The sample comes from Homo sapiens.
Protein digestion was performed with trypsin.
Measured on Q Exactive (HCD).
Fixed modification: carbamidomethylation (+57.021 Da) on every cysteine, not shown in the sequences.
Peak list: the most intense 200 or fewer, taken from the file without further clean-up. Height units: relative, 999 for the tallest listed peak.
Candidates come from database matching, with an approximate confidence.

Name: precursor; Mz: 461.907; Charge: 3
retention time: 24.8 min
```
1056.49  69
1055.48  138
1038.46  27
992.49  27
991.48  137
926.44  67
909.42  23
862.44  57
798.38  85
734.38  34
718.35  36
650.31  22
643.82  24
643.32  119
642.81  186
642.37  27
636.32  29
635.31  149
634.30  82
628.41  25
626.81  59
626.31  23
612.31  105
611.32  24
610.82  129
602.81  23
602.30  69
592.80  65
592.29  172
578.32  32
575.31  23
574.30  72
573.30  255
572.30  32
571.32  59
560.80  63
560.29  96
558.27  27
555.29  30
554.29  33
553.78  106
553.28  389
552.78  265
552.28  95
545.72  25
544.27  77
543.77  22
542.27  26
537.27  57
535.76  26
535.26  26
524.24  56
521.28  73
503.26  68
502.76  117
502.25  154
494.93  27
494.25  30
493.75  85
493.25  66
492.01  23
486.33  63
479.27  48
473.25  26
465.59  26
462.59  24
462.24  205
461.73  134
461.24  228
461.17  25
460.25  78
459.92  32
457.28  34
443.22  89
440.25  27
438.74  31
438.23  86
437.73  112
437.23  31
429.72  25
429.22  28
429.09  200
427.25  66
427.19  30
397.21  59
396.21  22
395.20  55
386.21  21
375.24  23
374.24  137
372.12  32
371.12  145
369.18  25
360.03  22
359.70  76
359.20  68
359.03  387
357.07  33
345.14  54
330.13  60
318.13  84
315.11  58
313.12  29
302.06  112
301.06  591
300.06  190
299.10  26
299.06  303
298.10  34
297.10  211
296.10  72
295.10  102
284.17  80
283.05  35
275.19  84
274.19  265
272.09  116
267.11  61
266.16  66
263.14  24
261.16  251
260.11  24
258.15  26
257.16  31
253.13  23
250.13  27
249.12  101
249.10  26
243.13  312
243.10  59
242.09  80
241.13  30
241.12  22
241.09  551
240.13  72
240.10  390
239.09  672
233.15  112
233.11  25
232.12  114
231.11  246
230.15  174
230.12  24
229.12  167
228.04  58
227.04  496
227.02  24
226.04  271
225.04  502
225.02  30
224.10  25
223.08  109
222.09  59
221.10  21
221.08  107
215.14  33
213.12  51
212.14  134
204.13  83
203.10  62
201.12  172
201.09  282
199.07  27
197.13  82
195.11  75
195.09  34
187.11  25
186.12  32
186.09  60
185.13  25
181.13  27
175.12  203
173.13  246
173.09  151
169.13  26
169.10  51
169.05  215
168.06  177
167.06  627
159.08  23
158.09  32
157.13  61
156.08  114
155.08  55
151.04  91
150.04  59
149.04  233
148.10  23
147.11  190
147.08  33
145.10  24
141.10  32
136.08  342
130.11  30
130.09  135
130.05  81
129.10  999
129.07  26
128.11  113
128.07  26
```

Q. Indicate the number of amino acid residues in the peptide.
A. It has 12 residues.

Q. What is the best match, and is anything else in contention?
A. VTKEQYNM(+15.99)LGGK - 0.99

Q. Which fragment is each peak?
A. 129.10 -> y1-H2O; 130.09 -> y1-NH3; 130.11 -> y1-H2O isotope; 136.08 -> Imm-Y; 147.11 -> y1; 173.13 -> a2; 186.12 -> y2-H2O; 187.11 -> y2-NH3; 201.12 -> b2; 204.13 -> y2; 261.16 -> y3; 374.24 -> y4; 440.25 -> b4-H2O; 457.28 -> y5-CH4SO; 521.28 -> y5; 553.28 -> b9-H2O++; 553.78 -> b9-H2O++ isotope; 554.29 -> b9-H2O++ 2nd isotope; 560.29 -> y10-CH4SO++; 560.80 -> y10-CH4SO++ isotope; 571.32 -> y6-CH4SO; 592.29 -> y10++; 592.80 -> y10++ isotope; 610.82 -> y11-CH4SO++; 634.30 -> y11-NH3++; 635.31 -> y6; 642.81 -> y11++; 643.32 -> y11++ isotope; 643.82 -> y11++ 2nd isotope; 734.38 -> y7-CH4SO; 798.38 -> y7; 862.44 -> y8-CH4SO; 909.42 -> y8-NH3; 926.44 -> y8; 991.48 -> y9-CH4SO; 992.49 -> y9-CH4SO isotope; 1038.46 -> y9-NH3; 1055.48 -> y9; 1056.49 -> y9 isotope

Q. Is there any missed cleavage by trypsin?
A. 1: after K3.

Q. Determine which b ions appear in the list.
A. b2.

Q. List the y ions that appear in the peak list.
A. y1, y2, y3, y4, y5, y6, y7, y8, y9, y10 and y11.